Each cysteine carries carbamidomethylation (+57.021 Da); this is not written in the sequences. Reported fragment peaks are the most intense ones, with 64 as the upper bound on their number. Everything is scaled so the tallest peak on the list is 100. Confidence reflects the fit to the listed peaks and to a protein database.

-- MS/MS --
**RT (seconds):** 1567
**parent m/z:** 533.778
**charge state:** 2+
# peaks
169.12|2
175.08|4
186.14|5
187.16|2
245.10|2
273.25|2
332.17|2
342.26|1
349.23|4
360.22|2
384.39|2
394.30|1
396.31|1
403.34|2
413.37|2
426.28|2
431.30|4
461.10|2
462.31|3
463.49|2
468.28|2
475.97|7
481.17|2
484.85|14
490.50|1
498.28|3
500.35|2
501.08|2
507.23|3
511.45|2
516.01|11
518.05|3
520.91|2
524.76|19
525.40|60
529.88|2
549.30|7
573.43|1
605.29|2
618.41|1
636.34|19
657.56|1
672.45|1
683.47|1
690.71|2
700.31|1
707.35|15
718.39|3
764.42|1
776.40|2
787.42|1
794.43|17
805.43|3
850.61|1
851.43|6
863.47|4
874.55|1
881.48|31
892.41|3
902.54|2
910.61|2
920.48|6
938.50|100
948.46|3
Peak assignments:
y1 +R: 175.08
y3 +SS: 349.23
y4 +I: 462.31
y5 +S: 549.30
y6 +S: 636.34
y7 +A: 707.35
y8 +S: 794.43
y9 +S: 881.48
y10 +G: 938.50
b2 +KG: 186.14
b3 +S: 273.25
b5 +SA: 431.30
b8 +SSI: 718.39
b9 +S: 805.43
b10 +S: 892.41
y9-H2O: 863.47
y10-H2O: 920.48
precursor-H2O²⁺: 524.76
Leading candidate: KGSSASSISSR (very high)
PTMs: none | Chemical formula: C41H75N15O18 | Intensity explained: 59% | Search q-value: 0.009 | Protein: Desmin (DES, A0A6J0THG0) | Position in protein: 36-46 | Taxon: Pogona vitticeps | Observed mass: 1065.541 Da | Termini: one end was not made by the enzyme

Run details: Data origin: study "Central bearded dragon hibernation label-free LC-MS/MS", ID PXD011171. The sample derives from Pogona vitticeps. Digest: trypsin. Instrument for these spectra: Orbitrap Fusion Lumos. Fragment masses are of low resolution, good to about 0.5 m/z.